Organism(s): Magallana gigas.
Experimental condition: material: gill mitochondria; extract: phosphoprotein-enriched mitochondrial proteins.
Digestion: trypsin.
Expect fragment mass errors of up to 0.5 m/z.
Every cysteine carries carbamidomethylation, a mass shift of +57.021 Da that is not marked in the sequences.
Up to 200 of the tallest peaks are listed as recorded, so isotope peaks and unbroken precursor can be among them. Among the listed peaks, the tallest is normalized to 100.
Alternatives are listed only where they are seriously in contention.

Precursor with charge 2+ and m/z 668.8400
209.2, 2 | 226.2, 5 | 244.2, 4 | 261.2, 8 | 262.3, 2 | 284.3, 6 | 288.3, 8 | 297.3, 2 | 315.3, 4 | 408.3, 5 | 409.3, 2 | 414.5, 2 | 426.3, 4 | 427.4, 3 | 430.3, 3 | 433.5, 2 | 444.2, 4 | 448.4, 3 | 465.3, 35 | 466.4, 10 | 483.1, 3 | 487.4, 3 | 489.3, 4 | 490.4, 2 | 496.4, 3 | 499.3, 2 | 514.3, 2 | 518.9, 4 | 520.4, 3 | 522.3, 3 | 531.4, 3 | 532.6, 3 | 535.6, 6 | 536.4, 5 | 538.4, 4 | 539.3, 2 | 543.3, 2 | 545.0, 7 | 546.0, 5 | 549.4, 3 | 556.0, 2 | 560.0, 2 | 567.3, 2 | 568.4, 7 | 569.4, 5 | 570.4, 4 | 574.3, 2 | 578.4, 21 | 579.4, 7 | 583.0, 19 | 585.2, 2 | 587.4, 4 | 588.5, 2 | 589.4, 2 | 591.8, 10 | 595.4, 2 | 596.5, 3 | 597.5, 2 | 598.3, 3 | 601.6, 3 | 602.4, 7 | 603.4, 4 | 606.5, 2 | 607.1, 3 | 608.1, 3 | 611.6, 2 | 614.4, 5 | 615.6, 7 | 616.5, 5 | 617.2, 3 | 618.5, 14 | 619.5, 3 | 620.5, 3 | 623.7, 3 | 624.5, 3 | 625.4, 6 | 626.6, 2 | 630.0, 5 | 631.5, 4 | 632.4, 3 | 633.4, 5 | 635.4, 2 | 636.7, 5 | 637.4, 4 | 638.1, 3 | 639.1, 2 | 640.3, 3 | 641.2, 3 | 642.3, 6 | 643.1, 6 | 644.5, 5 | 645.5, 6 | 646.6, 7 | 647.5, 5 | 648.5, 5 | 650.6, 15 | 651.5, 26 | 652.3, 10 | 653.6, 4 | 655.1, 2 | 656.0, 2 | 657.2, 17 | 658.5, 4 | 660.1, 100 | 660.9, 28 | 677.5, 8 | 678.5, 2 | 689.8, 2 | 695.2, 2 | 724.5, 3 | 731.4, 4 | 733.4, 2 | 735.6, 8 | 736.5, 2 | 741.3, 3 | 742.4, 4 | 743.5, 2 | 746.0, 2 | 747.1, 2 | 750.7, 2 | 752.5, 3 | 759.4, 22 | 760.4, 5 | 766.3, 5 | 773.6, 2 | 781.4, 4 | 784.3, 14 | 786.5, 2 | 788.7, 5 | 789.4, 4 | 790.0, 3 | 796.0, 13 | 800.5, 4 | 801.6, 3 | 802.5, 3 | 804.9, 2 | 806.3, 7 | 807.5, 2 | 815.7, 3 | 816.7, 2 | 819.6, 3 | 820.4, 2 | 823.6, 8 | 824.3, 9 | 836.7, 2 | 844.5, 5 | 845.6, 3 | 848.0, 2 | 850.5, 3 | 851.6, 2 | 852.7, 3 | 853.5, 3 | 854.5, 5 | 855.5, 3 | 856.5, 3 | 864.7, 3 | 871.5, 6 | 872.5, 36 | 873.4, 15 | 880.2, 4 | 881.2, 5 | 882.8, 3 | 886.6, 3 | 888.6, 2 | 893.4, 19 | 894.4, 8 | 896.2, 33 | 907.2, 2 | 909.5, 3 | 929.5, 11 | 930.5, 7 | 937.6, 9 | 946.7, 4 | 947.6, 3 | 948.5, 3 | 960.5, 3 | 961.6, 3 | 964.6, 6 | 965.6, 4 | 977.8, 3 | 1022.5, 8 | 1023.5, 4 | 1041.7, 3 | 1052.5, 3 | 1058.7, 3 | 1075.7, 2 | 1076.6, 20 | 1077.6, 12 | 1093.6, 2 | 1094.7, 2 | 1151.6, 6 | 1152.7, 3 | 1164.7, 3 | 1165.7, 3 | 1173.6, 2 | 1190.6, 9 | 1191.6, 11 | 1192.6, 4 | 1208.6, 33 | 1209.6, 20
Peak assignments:
  261.2 y2 +NK
  408.3 y3 +F
  465.3 y4 +G
  578.4 y5 +I
  677.5 y6 +V
  893.4 y8 +SE
  1151.6 y10 +EE
  1208.6 y11 +G
  444.2 b4
  531.4 b5 +S
  759.4 b7 +EV
  872.5 b8 +I
  929.5 b9 +G
  1076.6 b10 +F
  1190.6 b11 +N
  1191.6 y11-NH3
  514.3 b5-NH3
  642.3 b6-H2O
  741.3 b7-H2O
  742.4 b7-NH3
  660.1 p-H2O^2+
  466.4 y4 13C
  579.4 y5 13C
  678.5 y6 13C
  743.5 b7-NH3 13C
  760.4 b7 13C
  873.4 b8 13C
  894.4 y8 13C
  930.5 b9 13C
  1077.6 b10 13C
  1152.7 y10 13C
  1192.6 y11-NH3 13C
  1209.6 y11 13C
Interpretation: KGEESEVIGFNK
Est. probability: 0.99
Modified residues: none
Theoretical neutral mass: 1335.6670 Da
Mass error: -1.2 ppm
Share of listed intensity explained: 38%
Cleavages seen: 10 of 11
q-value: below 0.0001
Observed mass: 1335.665 Da
Order not fixed by the main ion series: none